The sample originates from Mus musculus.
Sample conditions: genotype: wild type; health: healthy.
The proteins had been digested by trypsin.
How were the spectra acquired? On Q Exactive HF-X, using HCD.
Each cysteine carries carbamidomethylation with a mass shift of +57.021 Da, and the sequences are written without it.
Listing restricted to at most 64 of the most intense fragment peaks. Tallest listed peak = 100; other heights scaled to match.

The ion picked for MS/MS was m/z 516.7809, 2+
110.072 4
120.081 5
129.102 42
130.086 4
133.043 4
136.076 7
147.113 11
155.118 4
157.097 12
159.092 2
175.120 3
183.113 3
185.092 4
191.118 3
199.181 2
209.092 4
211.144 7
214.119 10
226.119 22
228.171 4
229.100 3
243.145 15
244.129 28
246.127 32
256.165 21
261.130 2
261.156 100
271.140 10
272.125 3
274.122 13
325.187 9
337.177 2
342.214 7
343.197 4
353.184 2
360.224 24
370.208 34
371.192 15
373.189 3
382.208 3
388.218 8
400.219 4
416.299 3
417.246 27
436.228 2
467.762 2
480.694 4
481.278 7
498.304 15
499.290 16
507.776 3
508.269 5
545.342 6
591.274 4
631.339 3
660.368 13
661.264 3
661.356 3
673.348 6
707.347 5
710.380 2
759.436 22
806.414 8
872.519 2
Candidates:
- CLVDELRK	near certain
Mods: only the fixed ones; Theoretical neutral mass: 1031.5434 Da; Mass error: +3.8 ppm; Matched intensity: 25%; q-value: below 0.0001; Neutral mass: 1031.547 Da; Order not fixed by the main ion series: L6-R7
Labelled peaks: 129.102 y1-H2O | 246.127 a2 | 759.436 y6 | 274.122 b2 | 660.368 y5 | 147.113 y1 | 545.342 y4 | 508.269 prec-NH3++ | 130.086 y1-NH3 | 133.043 a1 | 373.189 b3 | 416.299 y3 | 507.776 prec-H2O++ | 872.519 y7